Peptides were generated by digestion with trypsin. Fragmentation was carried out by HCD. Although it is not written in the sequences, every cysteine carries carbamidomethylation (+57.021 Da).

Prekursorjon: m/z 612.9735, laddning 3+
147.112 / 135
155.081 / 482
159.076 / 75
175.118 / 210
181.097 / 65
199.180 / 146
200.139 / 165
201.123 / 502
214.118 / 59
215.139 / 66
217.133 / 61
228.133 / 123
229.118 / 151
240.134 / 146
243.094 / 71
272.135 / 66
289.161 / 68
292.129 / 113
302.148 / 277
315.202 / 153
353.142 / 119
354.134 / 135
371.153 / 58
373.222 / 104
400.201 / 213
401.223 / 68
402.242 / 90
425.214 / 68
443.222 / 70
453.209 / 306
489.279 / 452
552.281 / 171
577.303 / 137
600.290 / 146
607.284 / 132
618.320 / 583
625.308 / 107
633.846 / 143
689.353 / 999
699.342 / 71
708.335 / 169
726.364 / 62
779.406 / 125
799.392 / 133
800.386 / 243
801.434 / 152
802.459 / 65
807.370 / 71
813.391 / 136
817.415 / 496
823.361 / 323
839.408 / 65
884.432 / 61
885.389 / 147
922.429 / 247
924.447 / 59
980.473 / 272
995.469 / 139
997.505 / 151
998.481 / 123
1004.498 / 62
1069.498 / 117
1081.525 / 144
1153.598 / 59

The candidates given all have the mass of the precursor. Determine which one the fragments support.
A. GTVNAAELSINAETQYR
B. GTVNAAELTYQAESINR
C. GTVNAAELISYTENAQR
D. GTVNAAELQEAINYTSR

The answer is B. A count of matched b and y ions gives 4 for A, 11 for B, 4 for C and 5 for D.

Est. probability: 99%
Labelled peaks: b2 at 159.076, y1 at 175.118, b3-18 at 240.134, y2-17 at 272.135, y2 at 289.161, y7-18^2 at 400.201, y3 at 402.242, b5-18 at 425.214, b5 at 443.222, y4 at 489.279, y5 at 618.320, y6 at 689.353, y7-17 at 800.386, y7 at 817.415, y8 at 980.473, y9 at 1081.525